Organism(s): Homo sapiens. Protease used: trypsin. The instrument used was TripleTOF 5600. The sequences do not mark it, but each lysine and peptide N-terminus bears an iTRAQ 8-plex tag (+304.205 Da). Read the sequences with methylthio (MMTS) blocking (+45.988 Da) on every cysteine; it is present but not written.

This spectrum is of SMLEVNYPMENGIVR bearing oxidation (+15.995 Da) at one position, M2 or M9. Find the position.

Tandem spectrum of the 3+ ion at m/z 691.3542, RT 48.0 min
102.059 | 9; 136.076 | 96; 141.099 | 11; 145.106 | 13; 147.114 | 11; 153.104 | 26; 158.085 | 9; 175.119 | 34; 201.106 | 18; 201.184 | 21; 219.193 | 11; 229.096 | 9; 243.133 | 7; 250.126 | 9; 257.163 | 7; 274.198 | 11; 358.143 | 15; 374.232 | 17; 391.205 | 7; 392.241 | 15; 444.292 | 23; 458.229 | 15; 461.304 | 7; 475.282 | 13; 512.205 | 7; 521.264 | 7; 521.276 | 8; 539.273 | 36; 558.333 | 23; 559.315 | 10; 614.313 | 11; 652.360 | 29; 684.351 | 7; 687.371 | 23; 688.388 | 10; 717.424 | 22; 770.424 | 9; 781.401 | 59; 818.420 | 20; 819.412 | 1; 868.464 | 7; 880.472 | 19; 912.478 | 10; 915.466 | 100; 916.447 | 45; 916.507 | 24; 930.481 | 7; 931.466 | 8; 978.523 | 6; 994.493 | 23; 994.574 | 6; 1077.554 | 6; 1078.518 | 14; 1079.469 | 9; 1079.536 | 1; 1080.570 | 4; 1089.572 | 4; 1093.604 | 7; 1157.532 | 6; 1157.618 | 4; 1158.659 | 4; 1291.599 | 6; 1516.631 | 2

There is a fit between b2 at 539.273, b4 at 781.401 and y8 at 915.466 and M2, and none between b2 at 539.273, b4 at 781.401 and y8 at 915.466 and M9. The modified residue is M2: SM(ox)LEVNYPMENGIVR.

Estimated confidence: very high
Assigned peaks: 915.466 (y8) | 136.076 (imm. Y) | 781.401 (b4) | 539.273 (b2) | 175.119 (y1) | 652.360 (b3) | 994.493 (b6) | 444.292 (y4) | 558.333 (y5) | 687.371 (y6) | 818.420 (y7) | 880.472 (b5) | 458.229 (y8++) | 358.143 (internal-PME) | 392.241 (b1) | 1078.518 (y9) | 475.282 (b2-CH4SO) | 521.264 (b2-H2O) | 243.133 (internal-LE) | 257.163 (y2-NH3)